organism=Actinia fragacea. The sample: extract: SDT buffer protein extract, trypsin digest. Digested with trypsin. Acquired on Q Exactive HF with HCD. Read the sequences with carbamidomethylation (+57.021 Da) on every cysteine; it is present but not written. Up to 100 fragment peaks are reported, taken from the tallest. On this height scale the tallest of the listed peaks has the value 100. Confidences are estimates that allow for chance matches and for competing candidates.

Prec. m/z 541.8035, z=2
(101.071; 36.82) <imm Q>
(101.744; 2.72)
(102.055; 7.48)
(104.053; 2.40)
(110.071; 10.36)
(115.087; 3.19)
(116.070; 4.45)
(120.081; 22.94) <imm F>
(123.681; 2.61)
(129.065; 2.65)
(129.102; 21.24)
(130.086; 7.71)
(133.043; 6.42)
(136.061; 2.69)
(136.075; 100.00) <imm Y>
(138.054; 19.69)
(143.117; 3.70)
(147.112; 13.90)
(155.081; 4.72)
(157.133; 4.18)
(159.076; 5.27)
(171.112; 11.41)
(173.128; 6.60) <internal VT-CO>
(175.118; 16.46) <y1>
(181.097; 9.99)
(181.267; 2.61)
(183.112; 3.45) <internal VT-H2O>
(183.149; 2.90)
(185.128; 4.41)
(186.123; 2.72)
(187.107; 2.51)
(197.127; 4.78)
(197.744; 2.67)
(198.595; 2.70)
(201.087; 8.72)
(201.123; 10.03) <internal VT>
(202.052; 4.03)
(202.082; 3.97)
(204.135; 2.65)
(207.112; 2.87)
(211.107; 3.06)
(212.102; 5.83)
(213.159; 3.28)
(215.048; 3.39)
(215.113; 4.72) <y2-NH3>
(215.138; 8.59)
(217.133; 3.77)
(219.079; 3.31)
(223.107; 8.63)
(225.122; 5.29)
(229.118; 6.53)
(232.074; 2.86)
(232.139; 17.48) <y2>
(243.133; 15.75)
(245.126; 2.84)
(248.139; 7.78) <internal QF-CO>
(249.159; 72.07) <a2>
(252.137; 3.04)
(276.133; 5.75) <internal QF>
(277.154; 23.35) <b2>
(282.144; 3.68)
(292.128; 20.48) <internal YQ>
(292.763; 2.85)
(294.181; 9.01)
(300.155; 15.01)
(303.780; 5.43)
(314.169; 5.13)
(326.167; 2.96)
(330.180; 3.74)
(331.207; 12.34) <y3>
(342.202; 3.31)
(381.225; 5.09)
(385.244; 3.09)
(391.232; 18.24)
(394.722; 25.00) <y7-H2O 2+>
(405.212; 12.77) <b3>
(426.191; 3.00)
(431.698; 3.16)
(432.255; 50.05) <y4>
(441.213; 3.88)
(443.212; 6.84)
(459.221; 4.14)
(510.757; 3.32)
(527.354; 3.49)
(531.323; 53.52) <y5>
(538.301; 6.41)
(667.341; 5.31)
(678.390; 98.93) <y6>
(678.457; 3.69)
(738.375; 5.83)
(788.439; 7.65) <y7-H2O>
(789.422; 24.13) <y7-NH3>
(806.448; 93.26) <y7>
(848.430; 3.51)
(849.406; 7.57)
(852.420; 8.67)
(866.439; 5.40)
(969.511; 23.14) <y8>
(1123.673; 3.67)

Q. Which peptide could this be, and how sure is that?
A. LYQFVTVGR [99%]
Probably mixed in: AM(ox)QAEFPFK, 2+, precursor 542.76. Ions: y1 (147.11); b2 (219.08); y2 (294.18); y3 (391.23); y4 (538.30); y5 (667.34); y6 (738.38); y7 (866.44)